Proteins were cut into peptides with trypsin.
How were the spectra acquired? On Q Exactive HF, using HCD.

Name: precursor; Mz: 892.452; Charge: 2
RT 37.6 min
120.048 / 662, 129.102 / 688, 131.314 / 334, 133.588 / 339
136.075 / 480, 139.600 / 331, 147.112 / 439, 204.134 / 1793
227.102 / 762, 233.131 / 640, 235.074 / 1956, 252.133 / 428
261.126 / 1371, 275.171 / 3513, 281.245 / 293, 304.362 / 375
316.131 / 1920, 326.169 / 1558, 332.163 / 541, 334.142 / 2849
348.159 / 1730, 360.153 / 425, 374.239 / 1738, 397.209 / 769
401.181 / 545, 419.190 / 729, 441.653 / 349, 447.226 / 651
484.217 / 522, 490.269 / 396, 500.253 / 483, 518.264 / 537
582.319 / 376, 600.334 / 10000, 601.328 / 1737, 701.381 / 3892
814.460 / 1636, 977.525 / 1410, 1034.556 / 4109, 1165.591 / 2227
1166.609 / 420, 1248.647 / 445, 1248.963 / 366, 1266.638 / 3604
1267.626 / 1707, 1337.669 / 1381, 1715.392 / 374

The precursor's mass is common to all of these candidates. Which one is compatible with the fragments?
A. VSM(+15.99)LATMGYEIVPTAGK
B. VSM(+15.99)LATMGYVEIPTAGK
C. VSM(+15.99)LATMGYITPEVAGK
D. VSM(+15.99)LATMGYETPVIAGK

C, which is VSM(+15.99)LATMGYITPEVAGK.

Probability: 99%
Peak assignments: y1-H2O (129.102); immonium Y (136.075); y1 (147.112); y2 (204.134); internal-PE (227.102); internal-M(+15.99)L-CO (233.131); internal-SM(+15.99) (235.074); internal-M(+15.99)L (261.126); y3 (275.171); b3-H2O (316.131); internal-PEV (326.169); internal-M(+15.99)LA (332.163); b3 (334.142); internal-SM(+15.99)L (348.159); y4 (374.239); internal-PEVA (397.209); b4 (447.226); a5 (490.269); b5-H2O (500.253); b5 (518.264); y6-H2O (582.319); y6 (600.334); y7 (701.381); y8 (814.460); y9 (977.525); y10 (1034.556); y11 (1165.591); y12 (1266.638); y13 (1337.669)